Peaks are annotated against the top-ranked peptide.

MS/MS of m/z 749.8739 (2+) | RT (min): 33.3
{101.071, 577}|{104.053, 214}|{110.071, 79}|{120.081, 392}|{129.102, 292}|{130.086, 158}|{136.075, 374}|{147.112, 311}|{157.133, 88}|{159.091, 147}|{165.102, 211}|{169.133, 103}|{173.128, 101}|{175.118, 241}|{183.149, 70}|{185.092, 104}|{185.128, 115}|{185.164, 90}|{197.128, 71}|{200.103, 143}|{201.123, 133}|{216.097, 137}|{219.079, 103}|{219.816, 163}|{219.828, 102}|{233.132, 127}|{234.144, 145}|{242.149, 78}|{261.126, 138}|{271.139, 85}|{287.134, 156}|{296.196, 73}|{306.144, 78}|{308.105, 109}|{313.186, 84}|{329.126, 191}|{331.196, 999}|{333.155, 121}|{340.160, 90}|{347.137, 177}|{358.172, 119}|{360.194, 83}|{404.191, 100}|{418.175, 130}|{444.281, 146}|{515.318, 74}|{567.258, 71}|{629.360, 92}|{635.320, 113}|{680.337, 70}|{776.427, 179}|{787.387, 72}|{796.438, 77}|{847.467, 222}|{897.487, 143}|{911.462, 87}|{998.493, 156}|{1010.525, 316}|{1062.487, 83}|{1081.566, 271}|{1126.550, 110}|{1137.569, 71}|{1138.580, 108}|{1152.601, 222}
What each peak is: [(101.071, "immonium Q"), (104.053, "immonium M"), (120.081, "immonium F"), (129.102, "y1-H2O"), (130.086, "y1-NH3"), (136.075, "immonium Y"), (147.112, "y1"), (157.133, "int AL-CO"), (185.092, "int PS"), (185.128, "int AL"), (200.103, "int QA"), (216.097, "int SQ"), (219.079, "b2"), (234.144, "y2"), (271.139, "int QAA"), (287.134, "int SQA"), (306.144, "int AAY"), (313.186, "y3-H2O"), (329.126, "b3-H2O"), (331.196, "y3"), (333.155, "int AFN"), (347.137, "b3"), (358.172, "int SQAA"), (404.191, "int AFNA"), (418.175, "b4"), (444.281, "y4"), (515.318, "y5"), (629.360, "y6"), (776.427, "y7"), (847.467, "y8"), (1010.525, "y9"), (1081.566, "y10"), (1152.601, "y11")]
Likeliest peptide: MSQAAYAFNALPSK
Conf.: 99%
Competing matches: none in contention
PTMs: none
Chemical formula: C67H103N17O20S
Precursor mass error: +3.1 ppm
Intensity explained: 67%
Backbone bonds with an ion: 12 of 13
Precursor neutral mass: 1497.733 Da

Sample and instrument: Sample conditions: organism: Homo sapiens; material: ancient dental calculus; protein fraction: insoluble (GuHCl). Enzyme used for proteolysis: trypsin.